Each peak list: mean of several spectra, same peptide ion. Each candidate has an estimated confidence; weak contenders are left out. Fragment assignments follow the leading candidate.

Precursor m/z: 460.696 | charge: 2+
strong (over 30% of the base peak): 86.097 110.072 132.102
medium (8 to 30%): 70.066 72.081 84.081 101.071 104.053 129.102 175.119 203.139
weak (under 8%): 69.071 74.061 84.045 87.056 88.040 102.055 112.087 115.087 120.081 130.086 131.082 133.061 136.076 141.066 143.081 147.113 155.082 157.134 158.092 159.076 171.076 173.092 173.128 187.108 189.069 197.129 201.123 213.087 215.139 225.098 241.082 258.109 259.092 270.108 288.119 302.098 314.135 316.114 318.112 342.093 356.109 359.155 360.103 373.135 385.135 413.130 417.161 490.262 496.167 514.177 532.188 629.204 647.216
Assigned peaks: y1 +I 132.10 | y2 +A 203.14 | b2 +TG 159.08 | b3 +E 288.12 | b4 +E 417.16 | b5 +D 532.19 | b6 +D 647.22 | b2-H2O 141.07 | b3-H2O 270.11 | b5-H2O 514.18 | b6-H2O 629.20 | a1 74.06 | a2 131.08 | internal-AA-CO 115.09 | internal-AA 143.08 | internal-EE-H2O 241.08 | internal-DAA 258.11 | internal-EE 259.09 | internal-DDA 302.10 | internal-GEE 316.11 | internal-EDD-H2O 342.09 | internal-EDD 360.10 | internal-DDAA 373.14 | immonium E-H2O 84.05 | immonium L/I 86.10 | immonium D 88.04 | immonium E 102.06
First choice: TGEEDDAAI (0.99)
Mods: none
Monoisotopic mass: 919.3771 Da
Explained intensity: 57%
Backbone bonds with an ion: 7 of 8
From protein: Nitrogen regulatory protein P-II 1 (glnB, P0A9Z1)
Residues: 104-112
Order taken from the database: T1-G2

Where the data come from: The biological material was derived from Escherichia coli. Fragmentation type: HCD.